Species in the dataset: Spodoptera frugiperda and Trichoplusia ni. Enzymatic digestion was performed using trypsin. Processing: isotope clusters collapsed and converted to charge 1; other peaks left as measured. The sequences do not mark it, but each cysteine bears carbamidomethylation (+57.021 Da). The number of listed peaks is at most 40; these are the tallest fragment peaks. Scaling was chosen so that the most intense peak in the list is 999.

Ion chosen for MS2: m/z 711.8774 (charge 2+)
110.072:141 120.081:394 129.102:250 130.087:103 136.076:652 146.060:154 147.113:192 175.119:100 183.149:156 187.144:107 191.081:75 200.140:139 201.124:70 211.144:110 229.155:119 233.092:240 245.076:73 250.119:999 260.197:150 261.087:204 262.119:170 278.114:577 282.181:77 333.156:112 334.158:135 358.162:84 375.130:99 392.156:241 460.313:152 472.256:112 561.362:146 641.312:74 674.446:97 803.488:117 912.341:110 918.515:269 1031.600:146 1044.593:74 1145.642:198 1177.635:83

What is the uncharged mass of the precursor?
The neutral mass is 1421.740 Da, from (m/z − 1.00728) × 2.

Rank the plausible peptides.
NYNIDELTSLIK (99%)

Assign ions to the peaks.
250.119: a2
136.076: imm(Y)
278.114: b2
918.515: y8
129.102: y1-H2O
392.156: b3
261.087: b2-NH3
1145.642: y10
147.113: y1
460.313: y4
260.197: y2
561.362: y5
1031.600: y9
803.488: y7
130.087: y1-NH3
375.130: b3-NH3
674.446: y6
358.162: int IDE
245.076: int DE
201.124: int SL

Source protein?
Uncharacterized protein LOC118279006 (LOC118279006, A0A9R0F3W3, Spodoptera frugiperda), residues 1078 to 1089.